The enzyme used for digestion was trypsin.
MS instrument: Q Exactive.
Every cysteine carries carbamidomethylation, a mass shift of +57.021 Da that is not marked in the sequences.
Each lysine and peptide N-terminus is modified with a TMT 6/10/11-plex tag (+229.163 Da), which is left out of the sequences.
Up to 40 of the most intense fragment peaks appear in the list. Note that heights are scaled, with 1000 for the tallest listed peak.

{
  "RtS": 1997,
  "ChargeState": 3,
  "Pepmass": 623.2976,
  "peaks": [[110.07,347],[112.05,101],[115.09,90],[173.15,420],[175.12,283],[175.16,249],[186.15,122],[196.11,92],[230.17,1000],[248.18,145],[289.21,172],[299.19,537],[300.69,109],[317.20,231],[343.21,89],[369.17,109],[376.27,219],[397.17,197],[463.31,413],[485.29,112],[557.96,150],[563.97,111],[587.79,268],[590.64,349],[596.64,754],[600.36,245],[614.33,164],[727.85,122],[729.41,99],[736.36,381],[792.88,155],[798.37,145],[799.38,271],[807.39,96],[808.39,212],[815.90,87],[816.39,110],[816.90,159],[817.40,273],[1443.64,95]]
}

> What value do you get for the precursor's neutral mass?
From (m/z − 1.00728) × 3 we get 1866.871 Da.

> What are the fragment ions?
376.27 [y1]; 463.31 [y2]; 600.36 [y3]; 300.69 [y3^2]; 729.41 [y4]; 587.79 [y7^2]; 736.36 [y10^2]; 397.17 [b1]; 727.85 [y10-NH3^2]; 369.17 [a1]; 590.64 [parent-H3PO4^3]; 110.07 [imm H]; 230.17 [tag ion]

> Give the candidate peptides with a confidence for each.
S[+79.9663]PAECREEHSK 99%

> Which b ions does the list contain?
b1.

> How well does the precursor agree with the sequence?
The theoretical m/z is 623.2973, which gives an error of +0.5 ppm.